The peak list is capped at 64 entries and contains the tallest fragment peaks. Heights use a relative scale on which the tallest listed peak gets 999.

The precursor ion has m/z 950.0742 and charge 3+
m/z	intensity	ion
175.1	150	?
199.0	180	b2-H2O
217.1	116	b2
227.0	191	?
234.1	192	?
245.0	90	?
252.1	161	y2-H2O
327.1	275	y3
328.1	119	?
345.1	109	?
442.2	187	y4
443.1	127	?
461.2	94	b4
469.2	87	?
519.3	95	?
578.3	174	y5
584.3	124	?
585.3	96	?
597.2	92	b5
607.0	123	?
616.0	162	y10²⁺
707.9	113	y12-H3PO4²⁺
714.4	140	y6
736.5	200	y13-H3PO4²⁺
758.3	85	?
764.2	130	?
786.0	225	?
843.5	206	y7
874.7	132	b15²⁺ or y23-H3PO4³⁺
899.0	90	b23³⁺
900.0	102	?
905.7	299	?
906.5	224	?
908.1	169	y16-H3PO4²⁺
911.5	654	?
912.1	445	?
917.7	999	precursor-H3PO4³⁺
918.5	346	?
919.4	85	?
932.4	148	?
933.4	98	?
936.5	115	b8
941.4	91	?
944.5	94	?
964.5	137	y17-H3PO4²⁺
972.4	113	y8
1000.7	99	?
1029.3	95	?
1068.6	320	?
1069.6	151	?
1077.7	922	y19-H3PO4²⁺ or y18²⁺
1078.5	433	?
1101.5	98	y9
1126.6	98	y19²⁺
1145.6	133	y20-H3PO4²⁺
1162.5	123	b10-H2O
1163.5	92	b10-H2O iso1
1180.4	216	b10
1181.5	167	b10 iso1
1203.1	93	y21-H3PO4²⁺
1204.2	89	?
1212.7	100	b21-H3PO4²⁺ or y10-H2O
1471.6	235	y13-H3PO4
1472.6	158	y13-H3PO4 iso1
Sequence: ESEDK(+8.01)PEIEDVGS(+79.97)DEEEEK(+8.01)K(+8.01)DGDK(+8.01) (very high)
Calculated mass: 2847.2012 Da; Explained intensity: 52%; Backbone bonds with an ion: 14 of 23; Source protein: Heat shock protein HSP 90-alpha (HSP90AA1, P07900); Protein positions: 251-274; Organism: Homo sapiens; Order not fixed by the main ion series: E1-S2, E3-D4, P6-I8, E9-D10, V11-D14, G22-D23

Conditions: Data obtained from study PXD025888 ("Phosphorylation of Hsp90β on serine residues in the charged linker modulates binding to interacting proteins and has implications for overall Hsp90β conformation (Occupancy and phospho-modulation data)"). Sampled organism(s): Homo sapiens. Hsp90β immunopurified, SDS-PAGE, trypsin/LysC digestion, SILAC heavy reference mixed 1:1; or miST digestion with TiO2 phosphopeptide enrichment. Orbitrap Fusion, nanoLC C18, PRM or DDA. Tandem mass spectra were obtained on Orbitrap Fusion. Fragment masses are of low resolution, good to about 0.5 m/z.